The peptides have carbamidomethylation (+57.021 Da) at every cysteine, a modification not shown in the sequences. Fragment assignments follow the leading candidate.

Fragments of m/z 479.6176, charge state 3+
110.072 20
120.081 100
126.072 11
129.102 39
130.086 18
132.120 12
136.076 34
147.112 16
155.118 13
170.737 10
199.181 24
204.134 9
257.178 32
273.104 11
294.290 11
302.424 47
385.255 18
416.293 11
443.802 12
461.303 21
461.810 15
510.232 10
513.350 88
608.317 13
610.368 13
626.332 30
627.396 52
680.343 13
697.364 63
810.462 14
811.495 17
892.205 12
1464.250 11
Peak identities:
129.10,y1-H2O
130.09,y1-NH3
147.11,y1
155.12,b1
257.18,y4++
416.29,y3
510.23,b4-NH3
513.35,y4
608.32,b5-H2O
610.37,y5-NH3
626.33,b5
627.40,y5
680.34,b6-NH3
697.36,b6
Rank 1: [+26.0157]-KGEWVALNPLRK (favoured)
Observed mass: 1435.831 Da

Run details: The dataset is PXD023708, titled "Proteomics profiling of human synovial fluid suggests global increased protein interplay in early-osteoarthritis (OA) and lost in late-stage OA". The sample was sourced from Homo sapiens. Digested with trypsin. Precursors were fragmented using HCD; instrument: Q Exactive HF-X.